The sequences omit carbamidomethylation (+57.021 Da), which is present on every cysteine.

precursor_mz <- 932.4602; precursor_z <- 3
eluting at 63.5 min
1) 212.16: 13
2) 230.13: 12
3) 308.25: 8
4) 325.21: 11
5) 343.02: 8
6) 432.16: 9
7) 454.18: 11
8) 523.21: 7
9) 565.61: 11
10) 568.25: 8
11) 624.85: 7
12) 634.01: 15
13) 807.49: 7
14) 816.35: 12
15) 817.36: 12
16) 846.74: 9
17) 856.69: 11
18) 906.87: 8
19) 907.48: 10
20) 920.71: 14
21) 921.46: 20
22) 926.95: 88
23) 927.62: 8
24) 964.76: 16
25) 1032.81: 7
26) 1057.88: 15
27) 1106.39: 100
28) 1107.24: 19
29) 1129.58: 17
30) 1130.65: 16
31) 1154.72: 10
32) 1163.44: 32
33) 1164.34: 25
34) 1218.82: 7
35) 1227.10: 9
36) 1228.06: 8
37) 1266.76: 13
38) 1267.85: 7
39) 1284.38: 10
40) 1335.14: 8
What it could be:
#1 QTLQNPWDAFAEKHPVGSEVEGEVK (confidence 0.90)
PTMs: none; Elemental formula: C124H187N33O41; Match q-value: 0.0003; Protein: 30S ribosomal protein S1 (rpsA, A0A1S1P200); Residues: 358-382; Protein's organism: Methylorubrum extorquens; Residues the ladder does not order: Q1-T2, A9-K13, P15-E21, G22-K25
Peak labels:
1) 212.16: 13 = b2-H2O
2) 230.13: 12 = b2
3) 308.25: 8 = ?
4) 325.21: 11 = b3-H2O
5) 343.02: 8 = b3
6) 432.16: 9 = y4
7) 454.18: 11 = b4-NH3
8) 523.21: 7 = ?
9) 565.61: 11 = y11^2+
10) 568.25: 8 = b5-NH3
11) 624.85: 7 = y12-H2O^2+
12) 634.01: 15 = y12^2+
13) 807.49: 7 = ?
14) 816.35: 12 = ?
15) 817.36: 12 = ?
16) 846.74: 9 = ?
17) 856.69: 11 = ?
18) 906.87: 8 = y17^2+
19) 907.48: 10 = ?
20) 920.71: 14 = ?
21) 921.46: 20 = ?
22) 926.95: 88 = ?
23) 927.62: 8 = ?
24) 964.76: 16 = y18^2+
25) 1032.81: 7 = ?
26) 1057.88: 15 = y19^2+
27) 1106.39: 100 = y20^2+
28) 1107.24: 19 = ?
29) 1129.58: 17 = y11
30) 1130.65: 16 = ?
31) 1154.72: 10 = ?
32) 1163.44: 32 = y21^2+
33) 1164.34: 25 = ?
34) 1218.82: 7 = ?
35) 1227.10: 9 = y22^2+
36) 1228.06: 8 = ?
37) 1266.76: 13 = y12 or b23-H2O^2+
38) 1267.85: 7 = ?
39) 1284.38: 10 = ?
40) 1335.14: 8 = ?

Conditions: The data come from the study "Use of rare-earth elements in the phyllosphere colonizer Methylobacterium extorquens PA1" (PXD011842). Species sampled: Methylorubrum extorquens PA1. Sample details: strain: PA1; material: bacterial cells. The protease here was trypsin. Spectra were acquired by HCD fragmentation; the instrument was Orbitrap Fusion. Fragment masses are of low resolution, good to about 0.5 m/z.